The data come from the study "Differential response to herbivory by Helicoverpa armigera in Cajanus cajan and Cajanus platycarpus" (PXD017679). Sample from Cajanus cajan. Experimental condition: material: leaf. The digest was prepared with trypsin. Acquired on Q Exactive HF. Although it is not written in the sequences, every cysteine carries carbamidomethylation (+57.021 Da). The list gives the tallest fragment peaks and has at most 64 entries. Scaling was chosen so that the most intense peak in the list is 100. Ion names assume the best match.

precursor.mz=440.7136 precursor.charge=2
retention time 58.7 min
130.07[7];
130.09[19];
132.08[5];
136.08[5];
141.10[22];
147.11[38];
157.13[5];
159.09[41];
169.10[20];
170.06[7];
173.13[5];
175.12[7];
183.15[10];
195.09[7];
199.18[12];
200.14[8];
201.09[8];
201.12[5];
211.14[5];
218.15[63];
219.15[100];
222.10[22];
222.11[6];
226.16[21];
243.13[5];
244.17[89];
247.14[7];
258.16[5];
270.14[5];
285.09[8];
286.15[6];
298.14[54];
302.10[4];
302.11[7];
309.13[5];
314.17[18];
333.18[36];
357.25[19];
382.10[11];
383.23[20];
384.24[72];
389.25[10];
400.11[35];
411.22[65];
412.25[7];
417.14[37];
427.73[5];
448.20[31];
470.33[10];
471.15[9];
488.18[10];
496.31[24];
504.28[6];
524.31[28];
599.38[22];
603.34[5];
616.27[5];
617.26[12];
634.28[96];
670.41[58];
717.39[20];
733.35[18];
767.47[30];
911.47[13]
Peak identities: {"130.09": "y(1)-17", "147.11": "y(1)", "159.09": "W immonium", "200.14": "y(2)-18", "201.12": "y(2)-17", "218.15": "y(2)", "219.15": "a(2)", "247.14": "b(2)", "302.10": "int(DDA)", "309.13": "y(5)-17^2+", "333.18": "y(3)", "417.14": "int(WDD)", "448.20": "y(4)", "488.18": "int(WDDA)", "616.27": "y(5)-18", "617.26": "y(5)-17", "634.28": "y(5)", "733.35": "y(6)"}
Top candidate: FVWDDAK [0.99]
Modified residues: none; Formula: C42H57N9O12; Theoretical neutral mass: 879.4127 Da; Explained intensity: 39%; Bond coverage: 6 of 6; Protein match: V-type proton ATPase subunit C (KK1_018146, A0A151T947); Organism: Cajanus cajan; Order not shown by the fragments: none